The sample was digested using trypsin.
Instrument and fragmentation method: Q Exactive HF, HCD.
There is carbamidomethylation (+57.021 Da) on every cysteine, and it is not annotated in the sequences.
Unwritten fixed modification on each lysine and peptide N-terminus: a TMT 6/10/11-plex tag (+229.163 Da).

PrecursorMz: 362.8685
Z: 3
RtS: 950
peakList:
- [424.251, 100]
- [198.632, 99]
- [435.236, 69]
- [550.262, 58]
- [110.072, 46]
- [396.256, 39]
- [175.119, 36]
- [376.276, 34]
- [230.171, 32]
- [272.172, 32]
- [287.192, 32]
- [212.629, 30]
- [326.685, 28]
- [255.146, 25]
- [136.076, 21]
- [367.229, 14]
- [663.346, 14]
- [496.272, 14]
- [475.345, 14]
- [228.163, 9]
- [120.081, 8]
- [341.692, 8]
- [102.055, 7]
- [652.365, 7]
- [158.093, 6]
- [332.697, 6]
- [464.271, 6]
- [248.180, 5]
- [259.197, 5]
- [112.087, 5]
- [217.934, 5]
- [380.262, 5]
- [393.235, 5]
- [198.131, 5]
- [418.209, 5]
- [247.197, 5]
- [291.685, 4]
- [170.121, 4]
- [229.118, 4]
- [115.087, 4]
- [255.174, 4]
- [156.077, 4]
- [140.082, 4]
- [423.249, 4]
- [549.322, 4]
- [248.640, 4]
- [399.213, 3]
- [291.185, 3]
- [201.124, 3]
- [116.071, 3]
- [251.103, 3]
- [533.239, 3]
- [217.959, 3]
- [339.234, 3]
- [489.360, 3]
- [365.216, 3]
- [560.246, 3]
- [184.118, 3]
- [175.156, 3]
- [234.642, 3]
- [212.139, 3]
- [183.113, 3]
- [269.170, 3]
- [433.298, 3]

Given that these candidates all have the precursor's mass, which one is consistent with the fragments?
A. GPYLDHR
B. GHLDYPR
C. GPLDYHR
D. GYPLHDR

B fits best.

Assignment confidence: 0.99
Matched peaks: H immonium at 110.07, R-NH3 immonium at 112.09, Y immonium at 136.08, y1-NH3 at 158.09, y1 at 175.12, internal-LD-CO at 201.12, b2++ at 212.63, internal-LD at 229.12, cleaved tag at 230.17, y2-NH3 at 255.15, a1 at 259.20, b3++ at 269.17, y2 at 272.17, b1 at 287.19, b4++ at 326.69, a2 at 396.26, b5-H2O++ at 399.21, y3-NH3 at 418.21, b2 at 424.25, y3 at 435.24, y4-NH3 at 533.24, y4 at 550.26, b4 at 652.37, y5 at 663.35